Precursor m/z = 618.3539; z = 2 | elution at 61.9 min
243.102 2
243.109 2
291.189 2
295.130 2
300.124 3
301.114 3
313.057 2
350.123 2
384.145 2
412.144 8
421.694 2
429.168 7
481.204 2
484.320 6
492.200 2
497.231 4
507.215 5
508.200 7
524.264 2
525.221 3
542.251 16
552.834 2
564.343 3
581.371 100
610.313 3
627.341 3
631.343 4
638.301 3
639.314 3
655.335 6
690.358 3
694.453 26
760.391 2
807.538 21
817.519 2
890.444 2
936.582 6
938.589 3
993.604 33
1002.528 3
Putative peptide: NQGELIPPVLR 99%
Modifications: none
Error: -8.2 ppm
Explained intensity: 79%
Bond coverage: 6 of 10
Source protein: Rho GTPase activating protein 8 (ARHGAP8, A0AAA9TH67)
Protein positions: 307-317
Measured neutral mass: 1234.693 Da
Order taken from the database: N1-Q2, P8-R11
What each peak is: 243.109 b2 | 291.189 y5 2+ | 300.124 b3 | 412.144 b4-NH3 | 429.168 b4 | 484.320 y4 | 525.221 b5-NH3 | 542.251 b5 | 564.343 y5-NH3 | 581.371 y5 | 627.341 a6 | 638.301 b6-NH3 | 655.335 b6 | 694.453 y6 | 807.538 y7 | 936.582 y8 | 993.604 y9

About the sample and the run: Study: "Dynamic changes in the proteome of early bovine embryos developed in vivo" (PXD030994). Organism(s): Bos taurus. The sample: strain: Holstein (donor dams); material: pooled embryos; setting: developed in vivo; time: blastocyst. Peptides were generated by digestion with trypsin. These spectra were measured on timsTOF Pro.